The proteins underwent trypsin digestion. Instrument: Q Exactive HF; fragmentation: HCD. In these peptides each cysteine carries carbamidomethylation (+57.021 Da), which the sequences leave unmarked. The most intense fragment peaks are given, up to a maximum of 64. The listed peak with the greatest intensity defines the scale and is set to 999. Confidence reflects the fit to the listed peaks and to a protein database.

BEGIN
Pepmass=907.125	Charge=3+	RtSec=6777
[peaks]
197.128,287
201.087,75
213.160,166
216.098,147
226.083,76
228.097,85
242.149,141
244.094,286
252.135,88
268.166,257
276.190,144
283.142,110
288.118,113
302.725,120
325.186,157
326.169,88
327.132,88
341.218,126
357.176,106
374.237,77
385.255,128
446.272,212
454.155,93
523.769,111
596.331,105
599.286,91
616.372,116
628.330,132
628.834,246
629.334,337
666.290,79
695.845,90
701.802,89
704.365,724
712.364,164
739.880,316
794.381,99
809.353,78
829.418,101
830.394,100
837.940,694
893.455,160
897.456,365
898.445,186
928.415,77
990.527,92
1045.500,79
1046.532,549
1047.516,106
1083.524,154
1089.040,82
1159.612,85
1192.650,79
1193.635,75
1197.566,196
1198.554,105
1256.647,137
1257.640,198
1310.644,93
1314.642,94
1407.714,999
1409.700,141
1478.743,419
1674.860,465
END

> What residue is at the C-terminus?
Residue: arginine (R).

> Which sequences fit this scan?
VLQDSSAESQPVAPLNWGQHEGTLR
Assignment confidence: confident
Next best: none

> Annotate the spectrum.
1407.714 y(12)+; 704.365 y(12)++; 837.940 y(15)++; 1674.860 y(15)+; 1478.743 y(13)+; 897.456 y(8)+; 739.880 y(13)++; 197.128 internal-PV; 244.094 internal-QD; 268.166 internal-PVA; 446.272 y(4)+; 1197.566 y(10)+; 213.160 b(2)+; 712.364 y(6)+; 893.455 y(16)-NH3++; 325.186 internal-QPV; 1083.524 y(9)+; 216.098 internal-SQ; 242.149 internal-LQ; 1409.700 b(14)+; 341.218 b(3)+; 288.118 internal-SAE; 357.176 internal-LQD; 829.418 y(15)-NH3++; 830.394 b(8)+; 1310.644 y(11)+; 599.286 y(10)++; 695.845 y(12)-NH3++; 1089.040 y(20)++; 1045.500 b(10)+; 201.087 internal-AE